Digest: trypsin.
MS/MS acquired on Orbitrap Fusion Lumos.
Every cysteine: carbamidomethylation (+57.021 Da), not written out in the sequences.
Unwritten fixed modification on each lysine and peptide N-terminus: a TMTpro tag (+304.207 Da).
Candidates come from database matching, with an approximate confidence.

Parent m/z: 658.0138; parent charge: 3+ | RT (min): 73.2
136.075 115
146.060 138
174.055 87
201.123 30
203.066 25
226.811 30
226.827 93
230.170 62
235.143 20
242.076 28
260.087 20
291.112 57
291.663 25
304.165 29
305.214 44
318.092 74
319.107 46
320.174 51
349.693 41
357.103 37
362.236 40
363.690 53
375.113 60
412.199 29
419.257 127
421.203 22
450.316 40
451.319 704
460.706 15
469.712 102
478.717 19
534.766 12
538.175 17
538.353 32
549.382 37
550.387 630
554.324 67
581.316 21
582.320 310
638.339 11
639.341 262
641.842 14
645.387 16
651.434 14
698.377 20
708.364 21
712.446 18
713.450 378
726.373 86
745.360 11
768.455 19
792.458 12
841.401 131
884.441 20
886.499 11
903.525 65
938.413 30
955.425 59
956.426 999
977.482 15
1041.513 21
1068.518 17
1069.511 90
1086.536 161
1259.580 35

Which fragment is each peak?
136.08	immonium Y
203.07	int. SD
242.08	int. GSD-H2O
260.09	int. GSD
304.17	int. LW(kyn)
305.21	tag ion
318.09	int. SDD
362.24	b(1)+
375.11	int. GSDD
419.26	b(2)+
451.32	y(1)+
550.39	y(2)+
554.32	a(3)+
582.32	b(3)+
639.34	b(4)+
698.38	a(5)+
708.36	b(5)-H2O+
713.45	y(3)+
726.37	b(5)+
841.40	b(6)+
886.50	y(4)-NH3+
903.53	y(4)+
938.41	b(7)-H2O+
956.43	b(7)+
1041.51	a(8)+
1069.51	b(8)+
1259.58	b(9)+

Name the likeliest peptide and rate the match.
#1 GGYGSDDLW(kyn)YVK | probable

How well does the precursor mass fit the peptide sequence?
Referenced to the computed m/z of 658.0151, the error is -2.0 ppm.